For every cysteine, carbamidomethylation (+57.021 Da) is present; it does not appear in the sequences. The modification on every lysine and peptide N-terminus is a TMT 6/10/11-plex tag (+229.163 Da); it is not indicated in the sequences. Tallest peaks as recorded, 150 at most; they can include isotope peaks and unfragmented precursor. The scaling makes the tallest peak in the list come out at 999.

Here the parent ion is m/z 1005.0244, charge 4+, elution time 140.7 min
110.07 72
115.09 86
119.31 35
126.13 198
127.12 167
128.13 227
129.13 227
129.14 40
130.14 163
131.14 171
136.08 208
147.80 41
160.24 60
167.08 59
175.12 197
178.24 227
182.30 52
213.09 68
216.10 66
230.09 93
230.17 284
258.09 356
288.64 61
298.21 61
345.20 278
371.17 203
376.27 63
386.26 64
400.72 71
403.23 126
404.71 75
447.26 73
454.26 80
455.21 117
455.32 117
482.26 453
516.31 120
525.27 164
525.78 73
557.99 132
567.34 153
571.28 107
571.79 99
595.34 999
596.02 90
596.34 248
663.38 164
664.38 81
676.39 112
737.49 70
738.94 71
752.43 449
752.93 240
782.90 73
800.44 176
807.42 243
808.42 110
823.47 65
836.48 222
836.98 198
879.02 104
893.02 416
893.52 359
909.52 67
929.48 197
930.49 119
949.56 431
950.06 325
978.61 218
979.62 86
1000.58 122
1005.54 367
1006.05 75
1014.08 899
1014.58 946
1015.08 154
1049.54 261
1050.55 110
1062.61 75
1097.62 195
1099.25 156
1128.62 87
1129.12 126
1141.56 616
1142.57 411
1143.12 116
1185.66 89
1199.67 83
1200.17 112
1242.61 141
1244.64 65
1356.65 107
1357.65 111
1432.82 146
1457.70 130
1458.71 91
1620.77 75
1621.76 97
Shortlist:
1. DHLPDLEPKPALLEPCLYTNTPDEHFILDR: 99%
PTMs: only the fixed ones
Molecular formula: C176[13C]8H284N42[15N]2O54S
Error: -1.9 ppm
Intensity explained: 81%
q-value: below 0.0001
Organism: Felis catus
Neutral mass: 4016.068 Da
Peak annotations: b_3 = 595.34, b_14^2+ M+1 = 1014.58, b_14^2+ = 1014.08, y_9 = 1141.56, b_2 = 482.26, b_9^2+ = 752.43, b_13^2+ = 949.56, b_12^2+ = 893.02, y_9 M+1 = 1142.57, b_12^2+ M+1 = 893.52, internal PC = 258.09, b_13^2+ M+1 = 950.06, cleaved tag = 230.17, b_1 = 345.20, b_7 = 1049.54, b_3 M+1 = 596.34, b_5 = 807.42, b_9^2+ M+1 = 752.93, reporter = 129.13, reporter = 128.13, b_11^2+ = 836.48, Imm-Y = 136.08, internal PCL = 371.17, reporter = 126.13, b_11^2+ M+1 = 836.98, y_7 = 929.48, y_1 = 175.12, y_6 = 800.44, reporter = 131.14, reporter = 127.12, y_5 = 663.38, b_7^2+ = 525.27, reporter = 130.14, b_14^2+ M+2 = 1015.08, a_3 = 567.34, y_10 = 1242.61, b_11^3+ = 557.99, y_12 = 1457.70, y_3 = 403.23, y_4 = 516.31, y_7 M+1 = 930.49, internal PDLE = 455.21, internal PK = 455.32, b_14^3+ = 676.39, y_11 M+1 = 1357.65, b_5 M+1 = 808.42, b_7 M+1 = 1050.55, y_9^2+ = 571.28, y_11 = 1356.65, y_9^2+ M+1 = 571.79, y_13 M+1 = 1621.76, internal PC-CO = 230.09, y_12 M+1 = 1458.71, y_5 M+1 = 664.38, a_2 = 454.26, b_15^2+ = 1062.61, y_13 = 1620.77, b_7^2+ M+1 = 525.78, Imm-H = 110.07, y_6^2+ = 400.72, internal PD = 213.09, internal PDLEPK = 909.52, internal TN = 216.10, internal ALL = 298.21, reporter = 129.14

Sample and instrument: Source organism: Felis catus. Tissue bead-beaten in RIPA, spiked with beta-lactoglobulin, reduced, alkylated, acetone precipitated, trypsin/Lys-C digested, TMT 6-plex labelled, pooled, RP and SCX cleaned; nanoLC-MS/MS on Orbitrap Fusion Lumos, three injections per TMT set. Peptides were generated by digestion with trypsin. Acquisition was done on Orbitrap Fusion Lumos.